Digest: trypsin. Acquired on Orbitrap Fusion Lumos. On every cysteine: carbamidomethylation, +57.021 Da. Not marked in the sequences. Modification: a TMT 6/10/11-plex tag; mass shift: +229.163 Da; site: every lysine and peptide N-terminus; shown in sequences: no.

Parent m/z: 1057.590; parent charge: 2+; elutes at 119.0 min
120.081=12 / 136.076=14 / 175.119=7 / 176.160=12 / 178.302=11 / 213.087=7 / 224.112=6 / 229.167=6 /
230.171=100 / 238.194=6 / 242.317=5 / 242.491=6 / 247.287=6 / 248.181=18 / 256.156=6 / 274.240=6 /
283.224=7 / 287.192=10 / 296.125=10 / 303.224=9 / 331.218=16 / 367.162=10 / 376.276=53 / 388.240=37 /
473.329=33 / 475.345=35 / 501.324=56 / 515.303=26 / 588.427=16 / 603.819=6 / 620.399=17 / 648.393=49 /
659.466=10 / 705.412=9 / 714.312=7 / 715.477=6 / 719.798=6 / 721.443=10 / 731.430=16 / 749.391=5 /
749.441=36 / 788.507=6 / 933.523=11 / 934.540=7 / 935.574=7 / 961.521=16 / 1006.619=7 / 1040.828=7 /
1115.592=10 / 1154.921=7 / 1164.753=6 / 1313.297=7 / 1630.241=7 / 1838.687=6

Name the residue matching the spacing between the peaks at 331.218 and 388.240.
The gap comes to 57.022. The residue that fits is glycine (G), residue mass 57.021.

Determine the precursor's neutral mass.
2113.165 Da. Working: subtract the proton mass 1.00728 from the m/z, then multiply by 2.

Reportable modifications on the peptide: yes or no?
Yes, namely oxidation on M8.

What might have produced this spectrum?
TGLFTPDM[Oxidation]AFEAIVK
Confidence in the match: 99%

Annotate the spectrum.
120.081 = immonium F, 213.087 = int(PD), 230.171 = intact tag, 303.224 = a1, 331.218 = b1, 376.276 = y1, 388.240 = b2, 473.329 = a3, 475.345 = y2, 501.324 = b3, 588.427 = y3, 620.399 = a4, 648.393 = b4, 659.466 = y4, 721.443 = a5, 731.430 = b5-H2O, 749.441 = b5, 788.507 = y5, 933.523 = a7, 935.574 = y6, 961.521 = b7, 1006.619 = y7, 1115.592 = b9-CH4SO

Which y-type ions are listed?
y1, y2, y3, y4, y5, y6 and y7.

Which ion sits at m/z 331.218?
Peak m/z 331.218 -> b1: the first residue (T), charge 1+.